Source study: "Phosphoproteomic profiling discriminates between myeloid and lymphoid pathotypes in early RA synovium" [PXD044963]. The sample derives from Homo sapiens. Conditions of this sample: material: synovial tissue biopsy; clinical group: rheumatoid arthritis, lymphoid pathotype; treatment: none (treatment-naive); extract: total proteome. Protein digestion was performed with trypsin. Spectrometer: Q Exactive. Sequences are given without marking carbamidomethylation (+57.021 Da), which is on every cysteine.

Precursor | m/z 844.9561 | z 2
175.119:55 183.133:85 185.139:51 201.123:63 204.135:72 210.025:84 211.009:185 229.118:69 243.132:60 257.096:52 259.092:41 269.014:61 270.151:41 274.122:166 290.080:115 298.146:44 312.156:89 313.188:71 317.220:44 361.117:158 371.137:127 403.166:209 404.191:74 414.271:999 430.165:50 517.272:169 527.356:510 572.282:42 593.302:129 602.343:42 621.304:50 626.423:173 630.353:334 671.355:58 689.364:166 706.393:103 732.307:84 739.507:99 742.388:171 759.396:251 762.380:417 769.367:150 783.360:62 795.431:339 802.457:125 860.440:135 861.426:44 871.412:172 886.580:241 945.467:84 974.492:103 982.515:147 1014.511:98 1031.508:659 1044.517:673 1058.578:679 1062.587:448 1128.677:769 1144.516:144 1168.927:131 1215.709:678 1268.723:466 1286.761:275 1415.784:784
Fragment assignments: 204.14 y(2); 317.22 y(3); 414.27 y(4); 527.36 y(5); 626.42 y(6); 739.51 y(7); 886.58 y(8); 1128.68 y(12); 1215.71 y(13); 1286.76 y(14); 1415.78 y(15); 274.12 b(2); 403.17 b(3); 732.31 b(8); 1268.72 y(14)-H2O; 290.08 internal CE; 361.12 internal CEA
Peptide matches: {"ICEASGGGAFLVLPLGK": "firm, 99%"}
PTMs: only the fixed ones; Formula: C76H125N19O22S; Calculated mass: 1687.8967 Da; Precursor mass error: +0.5 ppm; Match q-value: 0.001; Protein's organism: Homo sapiens; Observed mass: 1687.898 Da; Order not fixed by the main ion series: I1-C2, G16-K17